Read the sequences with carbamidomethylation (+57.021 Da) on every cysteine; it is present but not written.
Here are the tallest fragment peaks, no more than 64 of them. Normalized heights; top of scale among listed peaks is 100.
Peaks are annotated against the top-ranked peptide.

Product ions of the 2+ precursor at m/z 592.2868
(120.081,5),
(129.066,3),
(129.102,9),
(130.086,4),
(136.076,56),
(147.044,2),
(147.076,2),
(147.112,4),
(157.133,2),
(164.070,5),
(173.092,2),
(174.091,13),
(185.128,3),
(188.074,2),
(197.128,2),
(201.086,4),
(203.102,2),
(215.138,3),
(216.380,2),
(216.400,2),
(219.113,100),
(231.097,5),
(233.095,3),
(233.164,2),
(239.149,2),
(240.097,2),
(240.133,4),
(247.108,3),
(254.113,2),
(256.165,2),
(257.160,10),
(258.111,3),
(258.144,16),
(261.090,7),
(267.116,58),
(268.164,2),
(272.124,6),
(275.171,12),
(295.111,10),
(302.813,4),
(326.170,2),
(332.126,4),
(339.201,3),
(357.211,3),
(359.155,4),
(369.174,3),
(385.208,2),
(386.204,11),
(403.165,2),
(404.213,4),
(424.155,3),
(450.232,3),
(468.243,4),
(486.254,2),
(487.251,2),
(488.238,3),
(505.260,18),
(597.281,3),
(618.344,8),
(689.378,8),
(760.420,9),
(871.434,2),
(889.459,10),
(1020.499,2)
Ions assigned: y1 +K (147.112), y2 +Q (275.171), y3 +E (404.213), y4 +T (505.260), y5 +L (618.344), y6 +A (689.378), y7 +A (760.420), y8 +E (889.459), y9 +M (1020.499), b2 +YM (295.111), b3 +E (424.155), y1-H2O (129.102), y1-NH3 (130.086), y2-H2O (257.160), y2-NH3 (258.144), y3-H2O (386.204), y4-H2O (487.251), y4-NH3 (488.238), a2 (267.116), internal AL-CO (157.133), internal EA-CO (173.092), internal AL (185.128), internal LT-H2O (197.128), internal EA (201.086), internal TE-CO (203.102), internal LT (215.138), internal TE (231.097), internal ME-CO (233.095), internal EAA-H2O (254.113), internal AAL (256.165), internal ME (261.090), internal EAA (272.124), internal MEA (332.126), internal AALT (357.211), internal TEQ (359.155), internal EAAL (385.208), internal MEAA (403.165), imm Y (136.076)
Peptide: YMEAALTEQK, probability 0.99
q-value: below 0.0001; Protein's organism: Proteus mirabilis; Observed mass: 1182.559 Da

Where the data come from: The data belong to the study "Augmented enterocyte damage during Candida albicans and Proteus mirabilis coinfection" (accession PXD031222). Species in the dataset: Candida albicans and Proteus mirabilis HI4320. The sample: strain: HI4320; medium: KBM cell culture medium; treatment: none (unconditioned medium); time: 5 h. Cleavage enzyme: trypsin. Acquisition was done on Q Exactive HF.